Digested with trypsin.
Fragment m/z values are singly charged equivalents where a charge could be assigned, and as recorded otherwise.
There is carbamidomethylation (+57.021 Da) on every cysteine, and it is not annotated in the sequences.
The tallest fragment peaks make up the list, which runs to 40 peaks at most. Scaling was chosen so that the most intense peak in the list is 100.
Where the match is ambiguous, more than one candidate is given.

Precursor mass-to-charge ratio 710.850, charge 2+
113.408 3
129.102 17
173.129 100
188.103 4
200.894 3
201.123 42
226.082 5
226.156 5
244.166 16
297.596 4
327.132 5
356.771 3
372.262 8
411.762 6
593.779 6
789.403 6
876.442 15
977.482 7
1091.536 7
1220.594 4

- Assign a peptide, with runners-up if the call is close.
  1. SLENTSNTSDKPK	0.99

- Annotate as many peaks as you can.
  129.10: y1-H2O
173.13: a2
201.12: b2
226.16: y2-H2O
244.17: y2
372.26: y3
789.40: y7
876.44: y8
977.48: y9
1091.54: y10
1220.59: y11

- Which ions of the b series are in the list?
  b2.

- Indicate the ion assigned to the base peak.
  Peak at m/z 173.129, assigned a2: the first 2 residues (SL), charge 1+, minus CO.